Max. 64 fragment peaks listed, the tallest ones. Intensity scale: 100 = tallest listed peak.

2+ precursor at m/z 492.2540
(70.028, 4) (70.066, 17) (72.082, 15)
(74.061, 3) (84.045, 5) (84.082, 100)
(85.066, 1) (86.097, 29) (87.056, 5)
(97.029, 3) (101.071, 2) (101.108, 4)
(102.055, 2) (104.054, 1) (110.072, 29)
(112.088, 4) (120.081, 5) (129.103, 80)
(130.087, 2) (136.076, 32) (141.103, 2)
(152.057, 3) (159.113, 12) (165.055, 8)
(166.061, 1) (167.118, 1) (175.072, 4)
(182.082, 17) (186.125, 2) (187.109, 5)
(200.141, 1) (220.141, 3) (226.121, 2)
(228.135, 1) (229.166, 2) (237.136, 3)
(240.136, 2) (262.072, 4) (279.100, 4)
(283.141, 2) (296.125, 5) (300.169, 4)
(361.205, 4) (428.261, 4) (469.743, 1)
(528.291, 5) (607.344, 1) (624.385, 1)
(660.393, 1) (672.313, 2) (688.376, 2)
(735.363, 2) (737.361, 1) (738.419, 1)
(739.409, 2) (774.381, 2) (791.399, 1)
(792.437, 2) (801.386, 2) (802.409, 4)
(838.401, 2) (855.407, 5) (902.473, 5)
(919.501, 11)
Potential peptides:
1. KGNKM(+15.99)LNY [0.99]
Modifications: oxidation on M5
Precursor error: +2.9 ppm
Intensity explained: 44%
Source protein: mRNA decay activator protein ZFP36L1 (ZFP36L1, Q07352)
Measured neutral mass: 982.493 Da
Order not fixed by the main ion series: M5-L6
Peak assignments: imm(K-NH3) = 84.082, imm(Y) = 136.076, imm(L/I) = 86.097, y1 = 182.082, imm(N) = 87.056, y2 = 296.125, y7 = 855.407, y2-NH3 = 279.100, b4 = 428.261, b3 = 300.169, a1 = 101.108, b6 = 688.376, b3-NH3 = 283.141, b2 = 186.125, b6-CH4SO = 624.385, imm(M) = 104.054, a6 = 660.393

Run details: The sample originates from Homo sapiens. The sample: extract: MHC class I immunoprecipitated peptides. No protease digestion was performed before the peptides were measured. The peptides were measured on orbitrap.